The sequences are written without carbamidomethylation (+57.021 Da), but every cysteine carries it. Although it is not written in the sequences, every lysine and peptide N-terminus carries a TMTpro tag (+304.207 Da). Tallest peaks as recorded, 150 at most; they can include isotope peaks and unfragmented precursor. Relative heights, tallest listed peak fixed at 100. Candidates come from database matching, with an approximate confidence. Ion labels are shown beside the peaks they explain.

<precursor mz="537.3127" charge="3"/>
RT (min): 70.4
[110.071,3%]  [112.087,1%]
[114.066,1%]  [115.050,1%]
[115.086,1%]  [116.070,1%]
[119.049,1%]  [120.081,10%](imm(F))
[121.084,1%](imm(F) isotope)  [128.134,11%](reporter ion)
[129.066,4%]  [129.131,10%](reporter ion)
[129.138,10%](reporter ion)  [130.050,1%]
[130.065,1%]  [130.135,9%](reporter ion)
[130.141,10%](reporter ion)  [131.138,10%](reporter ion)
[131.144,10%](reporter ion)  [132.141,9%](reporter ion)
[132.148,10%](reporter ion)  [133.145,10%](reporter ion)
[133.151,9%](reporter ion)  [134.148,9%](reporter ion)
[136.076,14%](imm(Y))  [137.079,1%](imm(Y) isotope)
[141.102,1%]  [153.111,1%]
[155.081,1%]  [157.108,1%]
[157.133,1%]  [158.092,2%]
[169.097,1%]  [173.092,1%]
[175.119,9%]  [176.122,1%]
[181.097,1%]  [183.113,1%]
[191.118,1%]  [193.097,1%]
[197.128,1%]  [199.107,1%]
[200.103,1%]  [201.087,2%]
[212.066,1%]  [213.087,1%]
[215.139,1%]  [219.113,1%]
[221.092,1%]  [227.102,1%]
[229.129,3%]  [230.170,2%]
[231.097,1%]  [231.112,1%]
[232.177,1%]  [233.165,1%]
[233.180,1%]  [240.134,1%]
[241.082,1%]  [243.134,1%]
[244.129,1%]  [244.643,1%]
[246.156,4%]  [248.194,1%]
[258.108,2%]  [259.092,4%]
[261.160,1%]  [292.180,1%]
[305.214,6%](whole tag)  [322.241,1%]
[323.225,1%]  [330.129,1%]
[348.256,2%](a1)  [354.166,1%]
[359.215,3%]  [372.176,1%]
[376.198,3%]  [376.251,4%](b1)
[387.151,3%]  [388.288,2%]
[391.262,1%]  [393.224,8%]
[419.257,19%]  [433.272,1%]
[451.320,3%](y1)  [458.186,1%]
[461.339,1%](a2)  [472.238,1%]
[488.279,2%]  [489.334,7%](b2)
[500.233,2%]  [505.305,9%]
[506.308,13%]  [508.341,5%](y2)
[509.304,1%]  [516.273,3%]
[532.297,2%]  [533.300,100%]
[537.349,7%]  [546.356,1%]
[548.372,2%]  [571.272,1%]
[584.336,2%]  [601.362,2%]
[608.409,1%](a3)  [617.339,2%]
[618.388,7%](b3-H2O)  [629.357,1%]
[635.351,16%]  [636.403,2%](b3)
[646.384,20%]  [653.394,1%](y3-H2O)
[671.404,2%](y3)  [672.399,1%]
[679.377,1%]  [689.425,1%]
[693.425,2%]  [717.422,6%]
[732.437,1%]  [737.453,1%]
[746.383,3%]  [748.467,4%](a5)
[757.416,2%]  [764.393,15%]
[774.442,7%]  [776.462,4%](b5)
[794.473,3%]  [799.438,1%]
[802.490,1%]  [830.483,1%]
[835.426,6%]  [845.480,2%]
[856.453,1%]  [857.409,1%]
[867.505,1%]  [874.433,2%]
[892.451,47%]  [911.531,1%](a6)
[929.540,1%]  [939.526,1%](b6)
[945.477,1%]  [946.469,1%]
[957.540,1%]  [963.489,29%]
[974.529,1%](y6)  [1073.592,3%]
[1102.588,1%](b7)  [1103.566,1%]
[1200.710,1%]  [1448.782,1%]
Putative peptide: AIFT(-18.01)GYYGK
ID confidence: unlikely
Observed mass: 1608.916 Da

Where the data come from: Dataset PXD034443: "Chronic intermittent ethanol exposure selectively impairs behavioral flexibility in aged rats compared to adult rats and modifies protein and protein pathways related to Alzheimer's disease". The sample under study is from Rattus norvegicus. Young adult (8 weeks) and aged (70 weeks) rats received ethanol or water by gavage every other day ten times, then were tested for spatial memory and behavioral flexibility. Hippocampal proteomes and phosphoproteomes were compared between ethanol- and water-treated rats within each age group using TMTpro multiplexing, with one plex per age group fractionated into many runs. Recorded for this sample: material: hippocampus; time: aged (70 weeks old at start); tmt mix: ethanol gavage and water gavage rats; fraction: 22. Protease used: trypsin. Instrument = Q Exactive HF.